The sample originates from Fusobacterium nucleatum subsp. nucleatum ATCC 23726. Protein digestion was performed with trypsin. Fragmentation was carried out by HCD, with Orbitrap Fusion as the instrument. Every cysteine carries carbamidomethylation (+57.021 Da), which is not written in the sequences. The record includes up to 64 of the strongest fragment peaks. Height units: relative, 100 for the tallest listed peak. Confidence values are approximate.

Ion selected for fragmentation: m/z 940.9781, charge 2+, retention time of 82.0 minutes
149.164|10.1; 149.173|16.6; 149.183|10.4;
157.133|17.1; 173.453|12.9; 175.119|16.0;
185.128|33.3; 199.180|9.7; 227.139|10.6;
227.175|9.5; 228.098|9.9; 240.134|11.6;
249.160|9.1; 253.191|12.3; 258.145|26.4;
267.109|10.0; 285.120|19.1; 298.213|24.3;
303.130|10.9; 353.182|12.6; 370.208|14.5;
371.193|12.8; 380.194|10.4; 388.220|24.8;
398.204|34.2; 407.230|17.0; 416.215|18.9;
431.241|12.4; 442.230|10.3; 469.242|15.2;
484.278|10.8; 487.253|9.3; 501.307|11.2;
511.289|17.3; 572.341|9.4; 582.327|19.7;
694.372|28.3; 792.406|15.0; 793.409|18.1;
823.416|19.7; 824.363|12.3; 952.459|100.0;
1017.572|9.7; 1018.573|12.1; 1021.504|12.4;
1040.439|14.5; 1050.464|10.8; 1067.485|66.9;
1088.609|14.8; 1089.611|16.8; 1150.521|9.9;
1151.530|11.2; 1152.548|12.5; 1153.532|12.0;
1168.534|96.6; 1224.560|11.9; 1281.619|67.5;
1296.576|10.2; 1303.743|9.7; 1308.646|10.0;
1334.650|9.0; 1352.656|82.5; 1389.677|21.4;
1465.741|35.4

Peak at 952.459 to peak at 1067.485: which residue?
Spacing 115.026 -> asparagine (N) with deamidation, residue mass 115.027.

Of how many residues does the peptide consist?
17 amino acid residues.

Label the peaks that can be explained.
407.230 (y3 +PYK), 694.372 (y5 +MR), 823.416 (y6 +E), 952.459 (y7 +E), 1067.485 (y8 +N[+0.9840]), 1168.534 (y9 +T), 1281.619 (y10 +L), 1352.656 (y11 +A), 1465.741 (y12 +L), 303.130 (b4), 416.215 (b5 +L), 1050.464 (y8-NH3), 1150.521 (y9-H2O), 1334.650 (y11-H2O), 228.098 (b3-H2O), 285.120 (b4-H2O), 398.204 (b5-H2O), 511.289 (b6-H2O), 582.327 (b7-H2O), 388.220 (a5), 157.133 (LA-CO internal), 185.128 (LA internal), 199.180 (LL-CO internal), 227.175 (LL internal), 240.134 (SGL-H2O internal), 258.145 (SGL internal), 298.213 (LLA internal), 1151.530 (y9-H2O iso1)

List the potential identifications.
{"GTSGLLALTN[+0.9840]EEMRPYK": "near certain"}

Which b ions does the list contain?
b4 and b5.